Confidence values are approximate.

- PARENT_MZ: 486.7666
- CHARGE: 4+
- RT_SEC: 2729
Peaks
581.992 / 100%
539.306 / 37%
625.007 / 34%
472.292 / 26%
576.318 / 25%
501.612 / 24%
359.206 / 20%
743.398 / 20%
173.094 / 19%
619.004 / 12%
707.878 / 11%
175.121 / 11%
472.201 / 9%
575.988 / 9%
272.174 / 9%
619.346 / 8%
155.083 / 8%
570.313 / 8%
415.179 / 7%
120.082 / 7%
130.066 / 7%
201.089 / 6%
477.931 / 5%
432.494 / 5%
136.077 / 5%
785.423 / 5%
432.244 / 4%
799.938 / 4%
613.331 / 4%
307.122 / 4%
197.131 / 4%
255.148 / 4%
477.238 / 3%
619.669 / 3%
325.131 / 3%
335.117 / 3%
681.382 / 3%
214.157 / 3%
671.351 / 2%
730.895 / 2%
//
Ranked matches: {"AEQIAGRMLRFSVFYR": 0.90}
Modified residues: none | Theoretical neutral mass: 1943.0200 Da | Mass error: +8.9 ppm | Share of listed intensity explained: 59% | Species: Homo sapiens | Observed mass: 1943.037 Da | Order not fixed by the main ion series: G6-F11, S12-Y15
Peaks accounted for: imm. F = 120.082; imm. Y = 136.077; a2 = 173.094; y1 = 175.121; b2 = 201.089; y11^3+ = 477.931; y12^3+ = 501.612; y13^3+ = 539.306; y14^3+ = 581.992; y15^3+ = 625.007; y5 = 671.351; y11-17^2+ = 707.878; y12-17^2+ = 743.398; y13-17^2+ = 799.938

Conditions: The analysed material came from Homo sapiens. Enzymatic digestion was performed using trypsin. Fragmentation = HCD.